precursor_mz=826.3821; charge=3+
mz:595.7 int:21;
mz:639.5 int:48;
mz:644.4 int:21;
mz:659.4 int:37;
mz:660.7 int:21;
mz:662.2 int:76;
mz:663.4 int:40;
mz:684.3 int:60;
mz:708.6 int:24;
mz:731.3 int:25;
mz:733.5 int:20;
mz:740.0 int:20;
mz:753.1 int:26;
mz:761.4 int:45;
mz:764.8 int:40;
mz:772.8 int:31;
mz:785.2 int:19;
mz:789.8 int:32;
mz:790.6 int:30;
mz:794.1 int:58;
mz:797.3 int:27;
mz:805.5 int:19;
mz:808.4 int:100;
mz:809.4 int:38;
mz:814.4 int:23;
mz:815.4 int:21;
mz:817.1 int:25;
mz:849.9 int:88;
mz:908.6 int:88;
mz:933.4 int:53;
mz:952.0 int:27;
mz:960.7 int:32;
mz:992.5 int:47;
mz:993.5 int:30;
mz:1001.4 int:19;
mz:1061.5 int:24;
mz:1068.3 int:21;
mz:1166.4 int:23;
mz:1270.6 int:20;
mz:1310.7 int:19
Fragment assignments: 662.2 -> y6, 761.4 -> y7, 933.4 -> y9, 1061.5 -> y11, 595.7 -> y12++, 785.2 -> b8, 644.4 -> b12++, 772.8 -> b15++, 908.6 -> b18++, 952.0 -> b19++, 1001.4 -> b20++, 849.9 -> b17-H2O++, 992.5 -> b20-H2O++, 814.4 -> b16-H2O++ or y8-H2O
Rank 1: EPIAESSAMQDQEGATAVSVEEAK
Estimated probability: 90%
Other candidates: n/a
Molecular formula: C101H165N27O43S | Precursor mass error: -1.2 ppm | Bond coverage: 8 of 23 | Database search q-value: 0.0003 | Taxon: Ceratopteris richardii | Residues whose order the peaks leave open: E1-A8, M9-Q12, G14-A15, T16-A17, E21-K24

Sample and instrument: The sample was sourced from Ceratopteris richardii. Sample conditions: run type: fraction series; material: frond extract; extract: native extract, size exclusion chromatography. Protease used: trypsin. Mass spectrometer: Orbitrap Fusion. The fragment scans are low resolution (about ±0.5 m/z).